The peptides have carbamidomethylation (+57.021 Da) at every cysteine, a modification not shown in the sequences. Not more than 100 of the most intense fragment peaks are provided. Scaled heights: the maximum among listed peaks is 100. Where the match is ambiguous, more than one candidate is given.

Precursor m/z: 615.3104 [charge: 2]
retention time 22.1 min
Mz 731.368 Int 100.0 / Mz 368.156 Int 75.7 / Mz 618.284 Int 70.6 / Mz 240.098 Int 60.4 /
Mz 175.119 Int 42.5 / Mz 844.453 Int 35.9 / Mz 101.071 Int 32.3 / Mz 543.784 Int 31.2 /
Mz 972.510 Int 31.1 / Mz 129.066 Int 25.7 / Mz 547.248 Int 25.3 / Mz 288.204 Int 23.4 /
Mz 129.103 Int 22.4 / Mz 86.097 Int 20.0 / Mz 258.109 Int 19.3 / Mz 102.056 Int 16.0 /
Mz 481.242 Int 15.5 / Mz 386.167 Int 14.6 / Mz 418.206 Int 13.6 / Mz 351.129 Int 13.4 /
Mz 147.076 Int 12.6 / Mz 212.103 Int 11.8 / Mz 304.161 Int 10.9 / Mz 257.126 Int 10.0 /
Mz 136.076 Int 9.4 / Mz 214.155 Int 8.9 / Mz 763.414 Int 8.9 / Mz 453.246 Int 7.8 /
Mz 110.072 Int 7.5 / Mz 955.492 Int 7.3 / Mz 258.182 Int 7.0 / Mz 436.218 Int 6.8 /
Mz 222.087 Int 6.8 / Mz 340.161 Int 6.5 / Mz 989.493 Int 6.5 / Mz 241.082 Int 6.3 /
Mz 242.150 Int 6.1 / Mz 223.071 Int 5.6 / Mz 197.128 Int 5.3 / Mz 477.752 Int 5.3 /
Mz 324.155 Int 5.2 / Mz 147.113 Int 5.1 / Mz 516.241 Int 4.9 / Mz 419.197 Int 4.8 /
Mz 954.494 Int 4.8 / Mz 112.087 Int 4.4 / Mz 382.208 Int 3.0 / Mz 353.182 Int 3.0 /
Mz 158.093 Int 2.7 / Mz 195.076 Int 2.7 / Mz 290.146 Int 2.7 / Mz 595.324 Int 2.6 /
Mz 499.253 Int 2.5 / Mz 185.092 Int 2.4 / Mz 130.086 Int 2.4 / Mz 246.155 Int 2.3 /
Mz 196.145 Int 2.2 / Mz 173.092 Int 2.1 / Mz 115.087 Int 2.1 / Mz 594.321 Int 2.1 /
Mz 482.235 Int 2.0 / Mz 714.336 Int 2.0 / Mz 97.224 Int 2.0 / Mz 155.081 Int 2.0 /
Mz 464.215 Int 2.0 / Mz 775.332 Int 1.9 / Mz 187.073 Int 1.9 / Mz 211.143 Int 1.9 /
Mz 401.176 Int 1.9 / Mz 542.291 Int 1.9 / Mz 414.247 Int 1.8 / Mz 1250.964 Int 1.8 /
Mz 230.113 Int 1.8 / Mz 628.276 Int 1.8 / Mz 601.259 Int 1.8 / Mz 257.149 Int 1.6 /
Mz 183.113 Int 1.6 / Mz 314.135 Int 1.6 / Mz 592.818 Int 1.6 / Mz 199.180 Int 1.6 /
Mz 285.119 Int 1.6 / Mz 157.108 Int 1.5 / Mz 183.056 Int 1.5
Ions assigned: 86.097: L/I immonium, 101.071: Q immonium, 102.056: a1, 112.087: R-NH3 immonium, 157.108: y1-H2O, 158.093: y1-NH3, 175.119: y1, 214.155: internal QI-CO, 230.113: a2, 240.098: b2-H2O, 241.082: b2-NH3, 242.150: internal QI, 257.126: internal QQ, 258.109: b2, 290.146: y2, 368.156: b3-H2O, 386.167: b3, 401.176: y3-NH3, 418.206: y3, 477.752: y8-H2O++, 481.242: b4-H2O, 499.253: b4, 547.248: y4, 594.321: b5-H2O, 601.259: y5-NH3, 618.284: y5, 714.336: y6-NH3, 731.368: y6, 844.453: y7, 954.494: y8-H2O, 955.492: y8-NH3, 972.510: y8
Candidate: EQQILAEQDR
Estimated probability: 99%
Calculated monoisotopic mass: 1228.6048 Da | Share of listed intensity explained: 68% | Cleavages seen: 8 of 9 | Observed mass: 1228.606 Da | Stretches of unproven order: E1-Q2

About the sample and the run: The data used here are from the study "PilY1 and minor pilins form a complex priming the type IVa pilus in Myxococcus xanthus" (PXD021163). The biological source of the sample is Myxococcus xanthus DK 1622. The sample: strain: DK1622 derivative. Proteins were subjected to digestion with trypsin. MS instrument: Q Exactive.